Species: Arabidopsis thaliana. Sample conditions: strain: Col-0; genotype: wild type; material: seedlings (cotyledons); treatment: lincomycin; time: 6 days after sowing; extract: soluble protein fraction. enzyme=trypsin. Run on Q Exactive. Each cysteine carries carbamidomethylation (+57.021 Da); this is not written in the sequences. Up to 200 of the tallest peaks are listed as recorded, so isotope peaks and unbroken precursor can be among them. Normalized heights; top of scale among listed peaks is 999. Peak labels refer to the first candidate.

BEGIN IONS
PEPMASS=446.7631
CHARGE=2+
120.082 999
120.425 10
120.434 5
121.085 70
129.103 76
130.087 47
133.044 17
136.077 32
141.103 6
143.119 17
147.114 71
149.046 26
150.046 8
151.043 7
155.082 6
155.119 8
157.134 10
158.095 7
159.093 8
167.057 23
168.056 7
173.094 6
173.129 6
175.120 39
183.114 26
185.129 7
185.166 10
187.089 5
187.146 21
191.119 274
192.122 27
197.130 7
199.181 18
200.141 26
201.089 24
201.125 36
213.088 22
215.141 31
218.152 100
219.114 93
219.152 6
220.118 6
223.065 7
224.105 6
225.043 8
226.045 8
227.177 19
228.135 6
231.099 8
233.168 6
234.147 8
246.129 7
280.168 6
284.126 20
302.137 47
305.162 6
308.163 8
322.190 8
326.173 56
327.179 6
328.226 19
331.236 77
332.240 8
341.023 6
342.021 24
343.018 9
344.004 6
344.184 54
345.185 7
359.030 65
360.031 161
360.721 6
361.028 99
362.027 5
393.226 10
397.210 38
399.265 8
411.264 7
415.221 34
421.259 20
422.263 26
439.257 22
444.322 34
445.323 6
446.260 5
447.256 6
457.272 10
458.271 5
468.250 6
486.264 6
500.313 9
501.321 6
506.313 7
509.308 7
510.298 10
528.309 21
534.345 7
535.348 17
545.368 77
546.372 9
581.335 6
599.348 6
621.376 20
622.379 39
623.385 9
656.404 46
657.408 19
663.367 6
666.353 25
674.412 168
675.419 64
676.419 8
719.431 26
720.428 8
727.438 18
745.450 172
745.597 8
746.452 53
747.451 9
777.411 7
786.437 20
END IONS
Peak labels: y1+ (147.114), y2+ (218.152), y3+ (331.236), y4+ (444.322), y5+ (545.368), y6+ (674.412), y7+ (745.450), b2+ (219.114), y1-H2O+ (129.103), y1-NH3+ (130.087), y2-H2O+ (200.141), y2-NH3+ (201.125), y6-H2O+ (656.404), y7-H2O+ (727.438), a2+ (191.119), int. LA-CO (157.134), int. AE-CO (173.094), int. LA (185.129), int. TL-CO (187.146), int. TL-H2O (197.130), int. LL-CO (199.181), int. AE (201.089), int. ET-H2O (213.088), int. TL (215.141), int. LL (227.177), int. ET (231.099), int. AET-H2O (284.126), int. AET (302.137), int. ETL-H2O (326.173), int. TLL (328.226), int. ETL (344.184), int. TLLA (399.265), int. AETL (415.221), int. ETLL (457.272), imm F (120.082), imm F isotope (121.085), a2+ isotope (192.122), b2+ isotope (220.118), int. ETL-H2O isotope (327.179), y3+ isotope (332.240), int. ETL isotope (345.185), y4+ isotope (445.323), int. ETLL isotope (458.271), y5+ isotope (546.372), y6-H2O+ isotope (657.408), y6+ isotope (675.419), y6+ 2nd isotope (676.419), y7+ isotope (746.452), y7+ 2nd isotope (747.451)
What it could be: {"FAETLLAK": 0.99}
Mods: none | Elemental formula: C42H69N9O12 | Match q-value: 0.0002 | Precursor neutral mass: 891.512 Da | Residues the ladder does not order: none